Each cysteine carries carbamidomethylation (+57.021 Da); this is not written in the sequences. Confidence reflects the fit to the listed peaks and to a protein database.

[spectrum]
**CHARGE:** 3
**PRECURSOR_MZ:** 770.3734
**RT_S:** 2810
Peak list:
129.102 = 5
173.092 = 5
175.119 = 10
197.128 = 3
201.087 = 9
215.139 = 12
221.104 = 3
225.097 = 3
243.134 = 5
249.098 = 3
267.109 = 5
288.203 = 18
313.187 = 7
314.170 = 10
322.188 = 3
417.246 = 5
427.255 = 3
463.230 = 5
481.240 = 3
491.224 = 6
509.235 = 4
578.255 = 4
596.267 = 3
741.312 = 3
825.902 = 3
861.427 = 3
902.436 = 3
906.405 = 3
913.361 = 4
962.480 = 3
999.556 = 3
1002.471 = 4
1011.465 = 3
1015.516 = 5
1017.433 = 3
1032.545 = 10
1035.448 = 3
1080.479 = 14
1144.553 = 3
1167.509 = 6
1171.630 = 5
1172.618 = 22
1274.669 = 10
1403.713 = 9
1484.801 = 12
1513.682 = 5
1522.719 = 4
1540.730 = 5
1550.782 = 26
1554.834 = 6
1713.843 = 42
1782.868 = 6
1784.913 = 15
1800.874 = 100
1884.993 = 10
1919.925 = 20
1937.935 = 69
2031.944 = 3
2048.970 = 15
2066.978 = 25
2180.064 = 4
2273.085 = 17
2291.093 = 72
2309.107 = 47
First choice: ELEHSYFELESSGLRDEIR
Conf.: confident, 99%
Elemental formula: C100H153N27O36
Theoretical neutral mass: 2308.0972 Da
Mass error: +0.5 ppm
Cleavages seen: 12 of 18
Organism: Homo sapiens
Precursor neutral mass: 2308.098 Da
Order taken from the database: L9-E10, S11-D16
Fragment assignments: y1 (175.119) | y2 (288.203) | y3 (417.246) | y9 (1032.545) | y11 (1274.669) | y12 (1403.713) | y13 (1550.782) | y14 (1713.843) | y15 (1800.874) | y16 (1937.935) | y17 (2066.978) | y18 (2180.064) | b2 (243.134) | b4 (509.235) | b5 (596.267) | b7 (906.405) | b8 (1035.448) | b17(2+) (1011.465) | y9-NH3 (1015.516) | y10-NH3 (1144.553) | y15-H2O (1782.868) | y16-H2O (1919.925) | y17-H2O (2048.970) | b4-H2O (491.224) | b5-H2O (578.255) | b8-H2O (1017.433) | a2 (215.139) | a4 (481.240) | precursor (2309.107) | int. HS (225.097) | int. EH-H2O (249.098) | int. EH (267.109)

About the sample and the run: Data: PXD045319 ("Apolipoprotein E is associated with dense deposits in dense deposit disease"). The origin of the sample is Homo sapiens. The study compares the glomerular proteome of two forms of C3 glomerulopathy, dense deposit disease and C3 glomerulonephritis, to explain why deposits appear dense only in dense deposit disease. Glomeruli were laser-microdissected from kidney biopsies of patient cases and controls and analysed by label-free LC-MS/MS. The proteins were cleaved with trypsin.